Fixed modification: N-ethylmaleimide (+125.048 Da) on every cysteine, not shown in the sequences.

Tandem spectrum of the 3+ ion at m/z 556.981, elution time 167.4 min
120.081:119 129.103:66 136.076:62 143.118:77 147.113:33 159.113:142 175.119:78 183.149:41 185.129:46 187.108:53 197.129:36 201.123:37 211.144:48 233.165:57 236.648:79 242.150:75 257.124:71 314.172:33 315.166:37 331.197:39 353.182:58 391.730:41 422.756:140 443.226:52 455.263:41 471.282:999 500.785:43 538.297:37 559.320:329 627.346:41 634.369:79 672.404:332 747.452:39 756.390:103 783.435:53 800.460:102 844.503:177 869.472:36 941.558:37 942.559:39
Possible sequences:
1) SVQQLAELQLSPSLR: 99%
Formula: C72H125N21O24 | Calculated mass: 1667.9206 Da | Share of listed intensity explained: 40% | Bonds covered: 10 of 14 | Neutral mass: 1667.921 Da
Peak identities: {"159.113": "a2", "175.119": "y1", "187.108": "b2", "236.648": "y4^2", "314.172": "LAE internal", "315.166": "b3", "391.730": "y7-18^2", "443.226": "b4", "455.263": "y4-17", "538.297": "b5-18", "559.320": "y5", "627.346": "b6", "672.404": "y6", "756.390": "b7", "783.435": "y7-17", "800.460": "y7", "869.472": "b8"}
Probable second peptide in the scan: GIPPLFVNVR/2 at m/z 556.33, with y5 634.369, y6 747.452, y7 844.503, y8 941.558

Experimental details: The sample was sourced from Drosophila melanogaster. The sample: strain: S2R+; material: cells; genotype: control knockdown (lacZ dsRNA). Digest: trypsin. Instrument: Q Exactive Plus; fragmentation: HCD.